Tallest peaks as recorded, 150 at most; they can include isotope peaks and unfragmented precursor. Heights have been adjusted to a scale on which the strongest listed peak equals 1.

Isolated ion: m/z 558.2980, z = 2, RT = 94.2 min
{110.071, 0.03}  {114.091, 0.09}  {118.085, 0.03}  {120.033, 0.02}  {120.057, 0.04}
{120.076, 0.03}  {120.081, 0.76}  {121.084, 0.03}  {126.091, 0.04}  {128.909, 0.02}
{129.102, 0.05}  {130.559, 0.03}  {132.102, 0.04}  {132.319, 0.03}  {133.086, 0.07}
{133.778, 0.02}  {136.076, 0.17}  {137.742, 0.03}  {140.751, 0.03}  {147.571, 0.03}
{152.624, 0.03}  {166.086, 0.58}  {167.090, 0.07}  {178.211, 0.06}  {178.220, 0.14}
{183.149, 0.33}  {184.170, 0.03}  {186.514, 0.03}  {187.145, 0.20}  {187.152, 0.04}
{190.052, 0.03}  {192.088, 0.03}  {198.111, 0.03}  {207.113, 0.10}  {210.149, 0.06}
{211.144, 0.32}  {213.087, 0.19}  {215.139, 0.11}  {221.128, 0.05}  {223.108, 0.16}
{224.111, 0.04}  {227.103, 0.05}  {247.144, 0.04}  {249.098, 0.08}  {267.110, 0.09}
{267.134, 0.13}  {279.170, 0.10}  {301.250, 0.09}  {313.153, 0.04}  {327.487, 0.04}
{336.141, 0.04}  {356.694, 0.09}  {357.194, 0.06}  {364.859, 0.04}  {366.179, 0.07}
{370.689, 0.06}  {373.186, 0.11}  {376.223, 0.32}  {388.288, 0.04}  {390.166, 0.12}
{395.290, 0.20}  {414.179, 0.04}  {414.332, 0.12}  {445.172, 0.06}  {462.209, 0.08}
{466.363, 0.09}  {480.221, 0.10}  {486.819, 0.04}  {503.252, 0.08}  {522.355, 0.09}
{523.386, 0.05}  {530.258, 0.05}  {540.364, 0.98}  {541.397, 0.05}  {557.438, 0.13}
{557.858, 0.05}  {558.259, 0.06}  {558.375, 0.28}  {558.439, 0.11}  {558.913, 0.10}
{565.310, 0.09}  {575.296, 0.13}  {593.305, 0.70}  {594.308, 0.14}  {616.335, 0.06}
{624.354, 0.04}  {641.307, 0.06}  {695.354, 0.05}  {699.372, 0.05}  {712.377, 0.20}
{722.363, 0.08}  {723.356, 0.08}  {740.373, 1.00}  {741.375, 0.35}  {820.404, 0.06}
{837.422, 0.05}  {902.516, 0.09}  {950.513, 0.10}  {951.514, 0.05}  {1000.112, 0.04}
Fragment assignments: b6 = 740.373, imm F = 120.081, b5 = 593.305, y1 = 166.086, b6 iso1 = 741.375, int. PL-CO = 183.149, int. PL = 211.144, y3 = 376.223, a6 = 712.377, b5 iso1 = 594.308, b5-H2O = 575.296, b4 = 480.221, b8 = 950.513, y2 = 279.170, b2 = 267.110, a5 = 565.310, b4-H2O = 462.209, b6-H2O = 722.363, b2-H2O = 249.098, b3 = 366.179, y1 iso1 = 167.090, b7-NH3 = 820.404, b6(2+) = 370.689, b8 iso1 = 951.514, b7 = 837.422, imm F iso1 = 121.084, imm H = 110.071
Best hit: EHVNLFPLF
Confidence: high, 99%
Modified residues: none
Monoisotopic mass: 1114.5811 Da
Share of listed intensity explained: 50%
From protein: Zinc finger protein 644 (ZNF644, Q9H582)

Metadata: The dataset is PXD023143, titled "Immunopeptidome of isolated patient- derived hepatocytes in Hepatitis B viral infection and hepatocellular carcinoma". The sample comes from Homo sapiens. The peptides went into the measurement without being digested by a protease. Setup: Orbitrap Fusion Lumos, HCD.